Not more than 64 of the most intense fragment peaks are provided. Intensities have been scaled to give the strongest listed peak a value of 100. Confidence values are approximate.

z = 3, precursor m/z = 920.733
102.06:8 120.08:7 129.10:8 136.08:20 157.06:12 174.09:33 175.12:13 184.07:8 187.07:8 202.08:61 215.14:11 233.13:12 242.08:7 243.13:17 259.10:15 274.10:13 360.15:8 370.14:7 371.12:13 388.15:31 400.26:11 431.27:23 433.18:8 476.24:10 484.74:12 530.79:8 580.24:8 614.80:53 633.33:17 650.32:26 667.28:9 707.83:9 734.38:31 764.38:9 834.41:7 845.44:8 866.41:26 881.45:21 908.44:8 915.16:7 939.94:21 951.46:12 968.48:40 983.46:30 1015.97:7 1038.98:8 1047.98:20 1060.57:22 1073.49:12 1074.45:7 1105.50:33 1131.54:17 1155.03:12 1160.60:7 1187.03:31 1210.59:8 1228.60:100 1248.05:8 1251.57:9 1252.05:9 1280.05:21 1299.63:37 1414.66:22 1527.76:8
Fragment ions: y1 +R (175.12), y3 +QK (431.27), y5 +SD (633.33), y6 +T (734.38), y7 +F (881.45), y8 +S (968.48), y8++ (484.74), y9 +Y (1131.54), y10 +P (1228.60), y10++ (614.80), y11 +A (1299.63), y11++ (650.32), y12 +D (1414.66), y12++ (707.83), y13 +L (1527.76), y13++ (764.38), y15++ +GM[Oxidation] (866.41), y16++ +F (939.94), y17++ +S (983.46), y18++ +E (1047.98), y19++ +D (1105.50), y20++ +Y (1187.03), y22++ +GE (1280.05), b2 +NS (202.08), b3 +G (259.10), b4 +E (388.15), y8-NH3 (951.46), y8-NH3++ (476.24), y10-H2O (1210.59), y18-CH4SO++ (1015.97), y18-H2O++ (1038.98), y19-CH4SO++ (1073.49), y20-CH4SO++ (1155.03), y22-CH4SO++ (1248.05), b2-H2O (184.07), b3-NH3 (242.08), b4-H2O (370.14), b4-NH3 (371.12), a2 (174.09), a4 (360.15), internal GE (187.07), internal SGE (274.10), internal GM[Oxidation]LD (433.18), imm(E) (102.06), imm(F) (120.08), imm(Y) (136.08)
Likeliest peptide: NSGEYDESFGM[Oxidation]LDAPYSFTSDQKR
Probability correct: 99%
PTMs: oxidation on M11 | Formula: C118H170N30O45S | Intensity explained: 84% | Protein match: TonB-dependent receptor plug (Celly_0153, F0RGG3) | Position in protein: 260-283 | Species: Cellulophaga lytica | Measured neutral mass: 2759.177 Da

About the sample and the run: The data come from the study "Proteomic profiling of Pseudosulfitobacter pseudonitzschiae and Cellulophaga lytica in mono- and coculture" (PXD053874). The study covers Cellulophaga lytica and Pseudosulfitobacter pseudonitzschiae. Sample conditions: material: cells from agar colonies; medium: RMAR agar (1.2% agar). The enzyme used for digestion was trypsin. Note that the data were acquired on Orbitrap Exploris 480 with HCD fragmentation.